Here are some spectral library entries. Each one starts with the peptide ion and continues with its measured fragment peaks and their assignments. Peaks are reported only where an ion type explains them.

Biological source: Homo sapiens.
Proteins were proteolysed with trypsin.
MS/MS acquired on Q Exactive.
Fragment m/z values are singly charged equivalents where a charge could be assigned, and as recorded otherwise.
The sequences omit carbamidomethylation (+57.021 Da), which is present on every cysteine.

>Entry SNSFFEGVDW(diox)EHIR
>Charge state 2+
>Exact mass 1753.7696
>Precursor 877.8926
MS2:
185.056: 9 = b(2)-NH3
202.082: 47 = b(2)
207.113: 13 = int(SF-CO)
223.155: 3 = int(HI-CO)
235.107: 9 = int(SF)
249.123: 3 = int(FE-CO)
251.150: 6 = int(HI)
271.104: 47 = b(3)-H2O
272.087: 7 = b(3)-NH3
277.118: 6 = int(FE)
288.204: 4 = y(2)
289.114: 26 = b(3)
331.143: 4 = int(NSF-H2O)
349.153: 5 = int(NSF)
418.173: 4 = b(4)-H2O
425.262: 26 = y(3)
554.307: 8 = y(4)
755.345: 35 = y(5)-NH3
772.369: 57 = y(5)
869.372: 8 = parent-NH3++
887.397: 40 = y(6)
986.470: 21 = y(7)
1026.465: 6 = y(8)-NH3
1043.489: 100 = y(8)
1154.524: 18 = y(9)-H2O
1172.542: 59 = y(9)
1319.598: 79 = y(10)
1466.665: 5 = y(11)
Reliability: 90%